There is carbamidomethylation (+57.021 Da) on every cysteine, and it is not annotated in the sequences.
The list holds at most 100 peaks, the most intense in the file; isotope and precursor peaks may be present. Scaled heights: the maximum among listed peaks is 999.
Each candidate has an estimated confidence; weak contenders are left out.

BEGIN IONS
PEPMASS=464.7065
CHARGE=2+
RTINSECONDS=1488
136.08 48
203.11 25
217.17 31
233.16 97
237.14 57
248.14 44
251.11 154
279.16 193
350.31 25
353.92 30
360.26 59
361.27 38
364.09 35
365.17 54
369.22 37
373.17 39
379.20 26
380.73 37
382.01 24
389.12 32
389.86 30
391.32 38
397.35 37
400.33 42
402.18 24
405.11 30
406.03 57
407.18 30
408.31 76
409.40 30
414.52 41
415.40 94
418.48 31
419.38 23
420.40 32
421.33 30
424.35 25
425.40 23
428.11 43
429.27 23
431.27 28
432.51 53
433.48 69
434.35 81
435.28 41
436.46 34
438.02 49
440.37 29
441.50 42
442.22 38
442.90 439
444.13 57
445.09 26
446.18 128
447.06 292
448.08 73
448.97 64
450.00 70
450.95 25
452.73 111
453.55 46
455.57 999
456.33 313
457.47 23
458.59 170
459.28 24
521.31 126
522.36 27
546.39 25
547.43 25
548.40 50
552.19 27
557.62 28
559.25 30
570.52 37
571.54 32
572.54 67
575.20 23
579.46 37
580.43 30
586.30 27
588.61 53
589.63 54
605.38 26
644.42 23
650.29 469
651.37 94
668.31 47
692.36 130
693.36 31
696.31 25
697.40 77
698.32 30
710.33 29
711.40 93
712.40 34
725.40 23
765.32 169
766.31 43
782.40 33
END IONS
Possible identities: {"YDESWTK": "confident"}
PTMs: none
Formula: C42H57N9O15
Calculated monoisotopic mass: 927.3974 Da
Error: +1.1 ppm
Share of listed intensity explained: 34%
Bond coverage: 6 of 6
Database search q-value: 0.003
Source protein: Leucine-rich repeat LGI family member 2 (LGI2, Q8N0V4)
Organism: Homo sapiens
Measured neutral mass: 927.398 Da
Peak annotations: y2 = 248.14; y3 = 434.35; y4 = 521.31; y5 = 650.29; y6 = 765.32; b2 = 279.16; b6 = 782.40; a2 = 251.11; p-18(2+) = 455.57; y4 M+1 = 522.36; y5 M+1 = 651.37; y6 M+1 = 766.31

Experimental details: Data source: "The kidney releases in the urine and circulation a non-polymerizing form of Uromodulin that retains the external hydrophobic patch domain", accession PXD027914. Source organism: Homo sapiens. Experimental condition: method: Orbitrap Fusion Lumos, trypsin digest, CID. Digestion of the proteins employed trypsin. Precursor fragmentation: CID. Expect fragment mass errors of up to 0.5 m/z.